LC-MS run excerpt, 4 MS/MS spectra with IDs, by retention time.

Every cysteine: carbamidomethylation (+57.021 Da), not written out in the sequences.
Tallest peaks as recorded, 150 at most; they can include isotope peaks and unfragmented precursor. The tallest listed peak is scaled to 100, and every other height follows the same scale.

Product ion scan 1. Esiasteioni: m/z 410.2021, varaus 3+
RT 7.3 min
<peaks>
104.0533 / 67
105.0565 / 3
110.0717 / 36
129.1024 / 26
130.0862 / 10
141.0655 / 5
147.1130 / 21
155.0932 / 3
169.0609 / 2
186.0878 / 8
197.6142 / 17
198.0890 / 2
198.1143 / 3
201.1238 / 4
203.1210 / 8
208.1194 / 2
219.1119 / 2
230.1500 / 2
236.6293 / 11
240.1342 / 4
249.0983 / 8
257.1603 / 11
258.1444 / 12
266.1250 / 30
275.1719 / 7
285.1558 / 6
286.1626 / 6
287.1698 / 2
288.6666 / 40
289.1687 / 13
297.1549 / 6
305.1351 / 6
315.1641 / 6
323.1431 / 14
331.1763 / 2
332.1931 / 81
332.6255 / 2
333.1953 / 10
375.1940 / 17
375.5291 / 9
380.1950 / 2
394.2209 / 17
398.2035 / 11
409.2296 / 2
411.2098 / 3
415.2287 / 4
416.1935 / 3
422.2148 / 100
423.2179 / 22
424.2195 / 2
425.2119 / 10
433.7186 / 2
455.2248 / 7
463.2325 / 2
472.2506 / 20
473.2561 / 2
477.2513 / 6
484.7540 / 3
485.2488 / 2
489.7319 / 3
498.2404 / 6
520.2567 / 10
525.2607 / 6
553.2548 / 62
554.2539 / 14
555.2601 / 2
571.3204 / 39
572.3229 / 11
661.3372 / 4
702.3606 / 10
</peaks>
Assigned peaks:
147.1130  y1
275.1719  y2
332.1931  y3
463.2325  y4
520.2567  y5
129.1024  y1-18
130.0862  y1-17
257.1603  y2-18
258.1444  y2-17
315.1641  y3-17
702.3606  y7-64
104.0533  Imm-M
105.0565  Imm-M isotope
333.1953  y3 isotope
Best match: YQGIM[Oxidation]VGMGQK selected as M+1
Estimated confidence: 0.99
Calculated mass: 1226.5788 Da; Observed mass: 1227.584 Da (M+1 peak)

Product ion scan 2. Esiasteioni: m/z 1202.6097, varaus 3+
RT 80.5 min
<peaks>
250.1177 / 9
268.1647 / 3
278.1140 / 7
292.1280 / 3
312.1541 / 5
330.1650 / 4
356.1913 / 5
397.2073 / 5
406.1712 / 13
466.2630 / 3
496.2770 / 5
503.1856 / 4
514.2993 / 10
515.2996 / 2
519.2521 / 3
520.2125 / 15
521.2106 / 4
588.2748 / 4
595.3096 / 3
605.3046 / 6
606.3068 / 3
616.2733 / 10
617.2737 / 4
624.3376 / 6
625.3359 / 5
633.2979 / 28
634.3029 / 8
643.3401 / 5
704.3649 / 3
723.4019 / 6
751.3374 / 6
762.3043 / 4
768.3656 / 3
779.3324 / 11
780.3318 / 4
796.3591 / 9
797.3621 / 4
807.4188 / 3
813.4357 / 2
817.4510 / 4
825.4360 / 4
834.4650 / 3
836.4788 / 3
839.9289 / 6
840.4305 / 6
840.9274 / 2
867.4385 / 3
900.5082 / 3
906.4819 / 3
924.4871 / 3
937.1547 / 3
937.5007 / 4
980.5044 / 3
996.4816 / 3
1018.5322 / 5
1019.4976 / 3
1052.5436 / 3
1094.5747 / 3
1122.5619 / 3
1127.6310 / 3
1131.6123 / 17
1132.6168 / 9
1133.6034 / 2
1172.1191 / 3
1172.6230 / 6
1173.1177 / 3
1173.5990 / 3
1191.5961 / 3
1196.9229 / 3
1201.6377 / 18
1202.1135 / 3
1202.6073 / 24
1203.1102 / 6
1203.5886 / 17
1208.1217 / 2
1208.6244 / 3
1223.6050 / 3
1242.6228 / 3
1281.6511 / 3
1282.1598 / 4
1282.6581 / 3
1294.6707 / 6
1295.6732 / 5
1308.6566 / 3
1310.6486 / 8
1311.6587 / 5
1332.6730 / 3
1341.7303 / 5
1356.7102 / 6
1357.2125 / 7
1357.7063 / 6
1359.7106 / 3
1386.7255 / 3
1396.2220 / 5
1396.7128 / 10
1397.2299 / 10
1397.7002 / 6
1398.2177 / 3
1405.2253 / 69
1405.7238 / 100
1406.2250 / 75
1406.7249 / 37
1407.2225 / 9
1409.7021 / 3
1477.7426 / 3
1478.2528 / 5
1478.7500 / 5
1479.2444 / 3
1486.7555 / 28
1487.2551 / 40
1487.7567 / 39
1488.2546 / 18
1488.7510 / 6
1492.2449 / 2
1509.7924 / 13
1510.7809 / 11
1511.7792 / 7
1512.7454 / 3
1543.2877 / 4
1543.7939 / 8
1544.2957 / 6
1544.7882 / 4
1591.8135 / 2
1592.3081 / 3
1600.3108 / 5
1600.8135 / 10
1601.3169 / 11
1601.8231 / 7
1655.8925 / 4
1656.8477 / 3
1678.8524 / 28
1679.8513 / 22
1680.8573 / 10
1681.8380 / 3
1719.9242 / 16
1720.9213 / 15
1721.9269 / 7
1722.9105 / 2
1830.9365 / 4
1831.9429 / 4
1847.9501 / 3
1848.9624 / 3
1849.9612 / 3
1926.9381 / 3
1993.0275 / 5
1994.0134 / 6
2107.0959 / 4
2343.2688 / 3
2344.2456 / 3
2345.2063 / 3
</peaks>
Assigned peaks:
466.2630  y4
595.3096  y5
723.4019  y6
836.4788  y7
1094.5747  y9
1223.6050  y10
1310.6486  y11
1409.7021  y12
1678.8524  y15
839.9289  y15^2
1993.0275  y18
1356.7102  y25^2
1405.2253  y26^2
1486.7555  y27^2
1543.2877  y28^2
1600.3108  y29^2
278.1140  b2
406.1712  b3
520.2125  b4
633.2979  b5
796.3591  b6
1926.9381  b17
1191.5961  b22^2
1396.2220  y26-18^2
1396.7128  y26-17^2
1477.7426  y27-18^2
1591.8135  y29-17^2
503.1856  b4-17
616.2733  b5-17
779.3324  b6-17
1681.8380  b15-18
250.1177  a2
605.3046  a5
768.3656  a6
292.1280  internal YQ
356.1913  internal QNI
519.2521  internal YQNI
606.3068  a5 isotope
617.2737  b5-17 isotope
634.3029  b5 isotope
780.3318  b6-17 isotope
797.3621  b6 isotope
840.4305  y15^2 isotope
840.9274  y15^2 2nd isotope
1311.6587  y11 isotope
1357.2125  y25^2 isotope
1357.7063  y25^2 2nd isotope
1405.7238  y26^2 isotope
1406.2250  y26^2 2nd isotope
1406.7249  y26^2 3rd isotope
1478.2528  y27-18^2 isotope
1478.7500  y27-18^2 2nd isotope
1479.2444  y27-18^2 3rd isotope
1487.2551  y27^2 isotope
1487.7567  y27^2 2nd isotope
1488.2546  y27^2 3rd isotope
1543.7939  y28^2 isotope
1544.2957  y28^2 2nd isotope
1544.7882  y28^2 3rd isotope
1592.3081  y29-17^2 isotope
1600.8135  y29^2 isotope
1601.3169  y29^2 2nd isotope
1601.8231  y29^2 3rd isotope
1679.8513  y15 isotope
1680.8573  y15 2nd isotope
Best match: NYQNIYPPSATLHLSNIPATVSEEEIKEAFTK selected as M+1
Estimated confidence: 0.99
Calculated mass: 3603.8097 Da; Observed mass: 3604.807 Da (M+1 peak)

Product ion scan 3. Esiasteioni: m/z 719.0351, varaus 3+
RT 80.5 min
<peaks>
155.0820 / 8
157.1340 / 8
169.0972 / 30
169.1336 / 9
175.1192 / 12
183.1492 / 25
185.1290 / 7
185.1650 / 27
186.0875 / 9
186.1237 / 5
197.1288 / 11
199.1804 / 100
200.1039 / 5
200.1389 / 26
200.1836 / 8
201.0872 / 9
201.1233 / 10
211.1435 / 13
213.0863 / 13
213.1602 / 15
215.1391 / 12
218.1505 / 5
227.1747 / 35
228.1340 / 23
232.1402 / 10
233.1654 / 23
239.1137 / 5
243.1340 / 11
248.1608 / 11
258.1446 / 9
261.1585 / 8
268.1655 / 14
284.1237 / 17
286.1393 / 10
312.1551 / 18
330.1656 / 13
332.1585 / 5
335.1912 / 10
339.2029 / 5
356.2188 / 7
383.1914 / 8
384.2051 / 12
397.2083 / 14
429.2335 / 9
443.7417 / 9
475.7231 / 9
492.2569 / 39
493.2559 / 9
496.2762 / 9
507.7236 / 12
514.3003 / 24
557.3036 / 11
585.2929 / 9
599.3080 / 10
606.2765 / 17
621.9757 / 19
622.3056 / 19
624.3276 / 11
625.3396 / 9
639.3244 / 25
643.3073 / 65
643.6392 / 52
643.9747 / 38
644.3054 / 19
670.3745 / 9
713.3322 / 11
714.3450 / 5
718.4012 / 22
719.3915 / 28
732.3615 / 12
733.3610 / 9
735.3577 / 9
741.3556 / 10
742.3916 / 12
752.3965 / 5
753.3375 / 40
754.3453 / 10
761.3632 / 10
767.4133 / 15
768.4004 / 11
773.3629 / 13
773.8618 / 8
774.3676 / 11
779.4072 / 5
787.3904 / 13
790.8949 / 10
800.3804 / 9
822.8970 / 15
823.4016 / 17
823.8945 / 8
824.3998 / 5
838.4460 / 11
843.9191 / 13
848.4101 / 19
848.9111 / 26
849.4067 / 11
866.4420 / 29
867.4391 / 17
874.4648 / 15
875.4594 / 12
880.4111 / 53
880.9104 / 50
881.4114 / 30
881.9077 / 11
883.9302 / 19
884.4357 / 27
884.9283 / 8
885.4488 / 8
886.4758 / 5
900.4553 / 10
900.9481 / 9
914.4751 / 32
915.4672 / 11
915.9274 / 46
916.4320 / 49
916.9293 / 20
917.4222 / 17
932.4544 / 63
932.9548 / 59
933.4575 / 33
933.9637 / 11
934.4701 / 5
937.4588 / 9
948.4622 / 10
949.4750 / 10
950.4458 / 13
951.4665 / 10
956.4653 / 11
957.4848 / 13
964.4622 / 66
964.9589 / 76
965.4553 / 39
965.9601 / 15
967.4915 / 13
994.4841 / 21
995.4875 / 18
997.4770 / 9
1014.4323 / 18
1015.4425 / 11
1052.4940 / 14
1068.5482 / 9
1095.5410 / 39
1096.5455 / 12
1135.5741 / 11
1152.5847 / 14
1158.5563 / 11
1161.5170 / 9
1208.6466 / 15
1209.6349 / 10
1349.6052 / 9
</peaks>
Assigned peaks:
248.1608  y2
335.1912  y3
713.3322  y6
1014.4323  y9
507.7236  y9^2
1161.5170  y10
773.3629  y13^2
822.8970  y14^2
880.4111  y15^2
915.9274  y16^2
964.4622  y17^2
643.3073  y17^3
227.1747  b2
950.4458  y9-64
475.7231  y9-64^2
790.8949  y14-64^2
848.4101  y15-64^2
883.9302  y16-64^2
932.4544  y17-64^2
199.1804  a2
284.1237  internal PAD
286.1393  internal ADV
383.1914  internal PADV
397.2083  internal IPAD
496.2762  internal PADVL
200.1836  a2 isotope
643.6392  y17^3 isotope
643.9747  y17^3 2nd isotope
644.3054  y17^3 3rd isotope
773.8618  y13^2 isotope
774.3676  y13^2 2nd isotope
823.4016  y14^2 isotope
848.9111  y15-64^2 isotope
849.4067  y15-64^2 2nd isotope
880.9104  y15^2 isotope
881.4114  y15^2 2nd isotope
881.9077  y15^2 3rd isotope
884.4357  y16-64^2 isotope
916.4320  y16^2 isotope
916.9293  y16^2 2nd isotope
932.9548  y17-64^2 isotope
933.4575  y17-64^2 2nd isotope
933.9637  y17-64^2 3rd isotope
964.9589  y17^2 isotope
965.4553  y17^2 2nd isotope
965.9601  y17^2 3rd isotope
1015.4425  y9 isotope
Best match: LIPADVLRDFPGM[Oxidation]CFASTK selected as M+1
Estimated confidence: 0.90
Not ruled out: LIPADVLRDFP[Oxidation]GMCFASTK selected as M+1, 0.05
The fragments leave the site open.
Calculated mass: 2153.0649 Da; Observed mass: 2154.083 Da (M+1 peak)

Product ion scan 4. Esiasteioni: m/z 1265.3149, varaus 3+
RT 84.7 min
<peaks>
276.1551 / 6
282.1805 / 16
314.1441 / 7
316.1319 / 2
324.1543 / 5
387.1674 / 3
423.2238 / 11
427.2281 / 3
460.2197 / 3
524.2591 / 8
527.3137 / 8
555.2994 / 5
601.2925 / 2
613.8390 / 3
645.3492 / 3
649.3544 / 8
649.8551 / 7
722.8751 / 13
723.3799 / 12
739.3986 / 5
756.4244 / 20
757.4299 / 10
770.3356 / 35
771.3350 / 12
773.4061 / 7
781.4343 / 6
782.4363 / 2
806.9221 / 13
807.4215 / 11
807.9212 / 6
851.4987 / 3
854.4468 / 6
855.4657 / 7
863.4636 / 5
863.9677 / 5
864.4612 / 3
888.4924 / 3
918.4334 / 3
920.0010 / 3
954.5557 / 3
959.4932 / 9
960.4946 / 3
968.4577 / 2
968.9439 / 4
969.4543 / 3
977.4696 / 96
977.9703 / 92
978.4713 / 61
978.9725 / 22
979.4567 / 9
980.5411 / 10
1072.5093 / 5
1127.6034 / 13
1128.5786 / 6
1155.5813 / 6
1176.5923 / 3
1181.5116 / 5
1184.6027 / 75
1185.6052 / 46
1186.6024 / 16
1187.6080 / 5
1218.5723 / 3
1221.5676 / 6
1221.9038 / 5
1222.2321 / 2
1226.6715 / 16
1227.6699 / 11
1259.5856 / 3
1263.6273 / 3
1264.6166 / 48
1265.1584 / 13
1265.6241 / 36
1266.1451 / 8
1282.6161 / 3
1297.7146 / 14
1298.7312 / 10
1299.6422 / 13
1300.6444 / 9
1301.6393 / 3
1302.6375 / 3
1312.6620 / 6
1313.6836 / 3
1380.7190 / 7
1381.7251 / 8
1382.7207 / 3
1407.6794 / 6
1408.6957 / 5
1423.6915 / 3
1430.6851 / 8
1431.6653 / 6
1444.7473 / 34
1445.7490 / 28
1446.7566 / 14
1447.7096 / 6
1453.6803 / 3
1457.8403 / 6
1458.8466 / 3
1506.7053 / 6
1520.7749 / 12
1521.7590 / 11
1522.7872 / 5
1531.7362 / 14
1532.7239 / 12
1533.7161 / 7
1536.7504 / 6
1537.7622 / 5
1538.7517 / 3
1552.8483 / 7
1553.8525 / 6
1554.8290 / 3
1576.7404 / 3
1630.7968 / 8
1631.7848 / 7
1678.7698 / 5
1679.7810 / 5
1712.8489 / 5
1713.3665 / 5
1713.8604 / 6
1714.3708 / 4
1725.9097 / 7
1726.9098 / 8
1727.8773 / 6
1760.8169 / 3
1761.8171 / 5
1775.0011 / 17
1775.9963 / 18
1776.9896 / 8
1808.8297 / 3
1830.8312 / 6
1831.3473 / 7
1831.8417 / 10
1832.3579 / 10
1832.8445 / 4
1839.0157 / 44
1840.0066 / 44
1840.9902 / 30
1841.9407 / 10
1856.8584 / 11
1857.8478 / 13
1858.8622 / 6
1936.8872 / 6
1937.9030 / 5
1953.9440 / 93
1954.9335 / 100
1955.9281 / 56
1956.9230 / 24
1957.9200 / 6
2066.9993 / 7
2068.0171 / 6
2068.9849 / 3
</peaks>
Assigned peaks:
276.1551  y2
645.3492  y5
773.4061  y6
959.4932  y7
1184.6027  y9
1299.6422  y10
1430.6851  y11
1531.7362  y12
1630.7968  y13
1856.8584  y15
1953.9440  y16
977.4696  y16^2
2066.9993  y17
527.3137  b5
851.4987  b8
980.5411  b9
1127.6034  b10
1226.6715  b11
613.8390  b11^2
1297.7146  b12
649.3544  b12^2
1444.7473  b13
722.8751  b13^2
806.9221  b15^2
1725.9097  b16
863.4636  b16^2
1839.0157  b17
920.0010  b17^2
1282.6161  y10-17
1936.8872  y16-17
968.4577  y16-18^2
968.9439  y16-17^2
555.2994  b10-18^2
854.4468  b16-18^2
1775.0011  b17-64
282.1805  internal PAL
316.1319  internal AM[Oxidation]P
324.1543  internal PPE
387.1674  internal AM[Oxidation]PA
423.2238  internal PPEV
601.2925  internal PNLEF
649.8551  b12^2 isotope
723.3799  b13^2 isotope
807.4215  b15^2 isotope
807.9212  b15^2 2nd isotope
863.9677  b16^2 isotope
960.4946  y7 isotope
977.9703  y16^2 isotope
978.4713  y16^2 2nd isotope
978.9725  y16^2 3rd isotope
1185.6052  y9 isotope
1186.6024  y9 2nd isotope
1187.6080  y9 3rd isotope
1227.6699  b11 isotope
1300.6444  y10 isotope
1301.6393  y10 2nd isotope
1302.6375  y10 3rd isotope
1445.7490  b13 isotope
1446.7566  b13 2nd isotope
1726.9098  b16 isotope
1775.9963  b17-64 isotope
1776.9896  b17-64 2nd isotope
1840.0066  b17 isotope
1857.8478  y15 isotope
1858.8622  y15 2nd isotope
1937.9030  y16-17 isotope
1954.9335  y16 isotope
1955.9281  y16 2nd isotope
1956.9230  y16 3rd isotope
2068.0171  y17 isotope
Best match: KLIGDPNLEFVAM[Oxidation]PALLPPEVTMDPQWQQQIEK selected as M+2
Estimated confidence: 0.99
Calculated mass: 3790.9314 Da; Observed mass: 3792.923 Da (M+2 peak)

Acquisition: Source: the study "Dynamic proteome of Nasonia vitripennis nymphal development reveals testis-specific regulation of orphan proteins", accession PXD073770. Biological source: Nasonia vitripennis. Digestion of the proteins employed trypsin. The mass spectrometer was Q Exactive HF.